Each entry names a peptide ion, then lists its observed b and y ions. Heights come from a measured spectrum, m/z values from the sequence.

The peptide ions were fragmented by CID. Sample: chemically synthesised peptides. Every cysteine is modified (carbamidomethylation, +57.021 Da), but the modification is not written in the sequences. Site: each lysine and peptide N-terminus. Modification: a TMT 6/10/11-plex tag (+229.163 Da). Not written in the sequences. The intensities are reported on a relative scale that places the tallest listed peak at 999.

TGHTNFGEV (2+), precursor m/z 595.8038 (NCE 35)
304.150	10	y3+
370.698	100	b5++
430.698	50	y8++
444.232	200	b6++
451.219	50	y4+
472.743	170	b7++
525.298	70	b3+
537.264	999	b8++
565.262	40	y5+
626.346	40	b4+
666.309	20	y6+
740.389	80	b5+
887.457	20	b6+
944.479	20	b7+

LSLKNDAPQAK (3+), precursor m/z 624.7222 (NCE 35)
336.716	40	y4++
343.254	30	b1+
376.276	40	y1+
430.286	10	b2+
447.313	60	y2+
450.818	40	b4++
507.839	30	b5++
565.353	999	b6++
575.371	30	y3+
600.871	350	b7++
649.398	20	b8++
665.398	20	y8++
672.424	200	y4+
713.427	50	b9++
721.940	20	y9++
743.461	460	y5+
748.945	30	b10++
765.456	110	y10++
858.488	270	y6+
972.531	30	y7+
1129.698	20	b6+
1200.735	30	b7+

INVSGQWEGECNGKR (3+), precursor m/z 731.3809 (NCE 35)
343.254	222	b1+
432.240	333	y5++
457.297	222	b2+
525.272	888	y7++
556.366	259	b3+
589.398	111	y3+
643.398	222	b4+
682.833	111	y9++
700.419	370	b5+
703.441	185	y4+
775.373	259	y11++
818.889	518	y12++
828.478	407	b6+
863.472	74	y5+
868.423	222	y13++
925.444	999	y14++
992.514	37	y6+
1009.512	481	b14++
1014.557	148	b7+
1049.536	148	y7+
1143.600	296	b8+
1178.578	74	y8+
1329.664	111	b10+
1364.658	37	y9+

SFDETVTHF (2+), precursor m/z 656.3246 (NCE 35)
303.145	220	y2+
317.202	10	b1+
404.193	150	y3+
464.271	20	b2+
503.261	30	y4+
573.785	999	b8++
579.298	240	b3+
604.309	70	y5+
708.340	110	b4+
733.352	110	y6+
809.388	140	b5+
848.378	10	y7+
908.456	410	b6+
1009.504	589	b7+
1146.563	20	b8+

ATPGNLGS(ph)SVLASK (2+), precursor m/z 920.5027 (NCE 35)
301.207	160	b1+
376.276	999	y1+
402.255	450	b2+
463.308	300	y2+
499.308	290	b3+
500.768	180	y7++
529.278	120	y8++
534.345	230	y3+
556.329	90	b4+
585.820	70	y9++
642.842	80	y10++
647.429	310	y4+
670.372	260	b5+
671.352	270	y11++
719.879	280	y12++
746.497	240	y5+
770.403	280	y13++
783.456	370	b6+
833.529	939	y6+
840.478	380	b7+
1000.528	120	y7+
1007.476	50	b8+
1057.549	170	y8+
1094.508	90	b9+
1170.633	130	y9+
1193.577	150	b10+
1284.676	50	y10+
1306.661	120	b11+
1341.698	400	y11+
1377.698	100	b12+
1438.750	330	y12+
1464.730	230	b13+
1539.798	50	y13+

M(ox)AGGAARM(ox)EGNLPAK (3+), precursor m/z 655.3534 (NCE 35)
544.366	999	y3+
633.323	333	b5+
710.847	333	b12++
828.514	333	y6+

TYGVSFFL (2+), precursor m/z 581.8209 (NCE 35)
279.170	333	y2+
426.239	51	y3+
494.281	51	b2+
513.271	282	y4+
551.303	26	b3+
650.371	410	b4+
737.403	128	b5+
884.472	999	b6+
1031.540	77	b7+

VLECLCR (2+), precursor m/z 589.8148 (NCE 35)
175.119	90	y1+
329.239	410	b1+
335.150	50	y2+
442.323	280	b2+
448.234	60	y3+
571.365	649	b3+
608.264	579	y4+
731.396	529	b4+
737.307	290	y5+
844.480	619	b5+
850.391	999	y6+
1004.511	330	b6+

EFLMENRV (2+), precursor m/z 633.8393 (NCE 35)
359.213	137	b1+
388.230	462	y3+
506.281	125	b2+
517.273	87	y4+
575.300	999	b7++
619.365	387	b3+
648.313	75	y5+
750.406	287	b4+
761.397	62	y6+
879.448	712	b5+
908.466	162	y7+
993.491	75	b6+